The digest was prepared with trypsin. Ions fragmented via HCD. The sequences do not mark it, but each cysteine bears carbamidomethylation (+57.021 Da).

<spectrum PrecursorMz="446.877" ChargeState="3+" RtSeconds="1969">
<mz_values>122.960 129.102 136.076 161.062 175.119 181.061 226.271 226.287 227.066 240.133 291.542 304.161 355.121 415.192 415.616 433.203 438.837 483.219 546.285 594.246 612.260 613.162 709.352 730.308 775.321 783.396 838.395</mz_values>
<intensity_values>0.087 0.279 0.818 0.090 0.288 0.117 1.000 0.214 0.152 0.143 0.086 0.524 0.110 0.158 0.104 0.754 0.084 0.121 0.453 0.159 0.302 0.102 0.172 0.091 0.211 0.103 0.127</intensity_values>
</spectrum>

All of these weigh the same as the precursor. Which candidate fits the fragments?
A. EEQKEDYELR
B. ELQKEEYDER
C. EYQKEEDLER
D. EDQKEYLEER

Answer: D, EDQKEYLEER. b and y ions that find a matching peak: 1 for A, 2 for B, 2 for C and 6 for D.

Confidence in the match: very strong, 99%
Fragment assignments: 136.076: Y immonium | 175.119: y1 | 227.066: b2-H2O | 304.161: y2 | 355.121: b3-H2O | 415.192: y3-H2O | 433.203: y3 | 483.219: b4-H2O | 546.285: y4 | 612.260: b5-H2O | 709.352: y5 | 775.321: b6-H2O | 838.395: y6